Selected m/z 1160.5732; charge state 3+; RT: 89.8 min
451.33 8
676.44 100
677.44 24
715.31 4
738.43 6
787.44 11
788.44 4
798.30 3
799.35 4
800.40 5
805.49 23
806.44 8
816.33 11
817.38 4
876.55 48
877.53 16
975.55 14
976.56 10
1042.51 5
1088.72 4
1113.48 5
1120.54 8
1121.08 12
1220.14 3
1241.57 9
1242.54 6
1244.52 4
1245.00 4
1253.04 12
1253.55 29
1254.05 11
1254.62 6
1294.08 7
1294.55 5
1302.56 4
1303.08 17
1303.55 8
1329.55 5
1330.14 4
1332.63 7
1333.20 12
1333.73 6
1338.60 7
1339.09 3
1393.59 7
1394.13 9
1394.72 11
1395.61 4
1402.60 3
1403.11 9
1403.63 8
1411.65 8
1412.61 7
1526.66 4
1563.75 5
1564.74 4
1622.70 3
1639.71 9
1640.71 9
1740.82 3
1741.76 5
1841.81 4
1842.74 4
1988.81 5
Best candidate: TAQQNGDTPEAQGLDITTYGESNLVAEPQK[TMTpro]
Est. probability: 0.99
Theoretical neutral mass: 3478.7024 Da | Precursor mass error: -1.3 ppm | Share of listed intensity explained: 73% | Residues the ladder does not order: T1-D7, P9-E10, G13-L14, G20-N23, P28-Q29
Fragment assignments: [(676.44, "y3"), (876.55, "y5"), (1253.55, "b24++"), (677.44, "y3 M+1"), (805.49, "y4"), (1303.08, "b25++"), (877.53, "y5 M+1"), (975.55, "y6"), (816.33, "b8"), (787.44, "y4-H2O"), (1394.72, "b14-NH3"), (976.56, "y6 M+1"), (1639.71, "b16"), (1241.57, "b12"), (1403.11, "b27++"), (1394.13, "b27-H2O++ or b27-NH3++"), (1640.71, "b16 M+1"), (806.44, "y4 M+1"), (1411.65, "b14"), (451.33, "y1"), (1332.63, "y22++"), (1412.61, "b14 M+1"), (738.43, "y11++"), (1242.54, "b12 M+1"), (1042.51, "b10"), (1113.48, "b11"), (1842.74, "b18 M+1"), (817.38, "b8 M+1"), (1088.72, "y7"), (715.31, "b7"), (799.35, "b8-NH3"), (1526.66, "b15"), (1841.81, "b18"), (1395.61, "b14-NH3 M+1"), (1622.70, "b16-NH3"), (798.30, "b8-H2O"), (1740.82, "b17")]

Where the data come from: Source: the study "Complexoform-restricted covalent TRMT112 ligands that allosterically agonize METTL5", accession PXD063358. The origin of the sample is Homo sapiens. The sample: strain: Ramos; material: cells; extract: streptavidin enrichment of probe-labelled proteins (protein-directed ABPP); method: TMT multiplex, MS3, Orbitrap; multiplexed conditions: DMSO or competitors FWG-1A, FWG-1B, FWG-2A, FWG-2B (50 µM, 3 h) followed by alkyne probes FWG-3A, FWG-3B, FWG-4A, FWG-4B (10 µM, 1 h); fraction: 04. Enzymatic digestion was performed using trypsin. How were the ions fragmented? By CID. Fragments were measured at unit resolution, so match them within 0.5 m/z.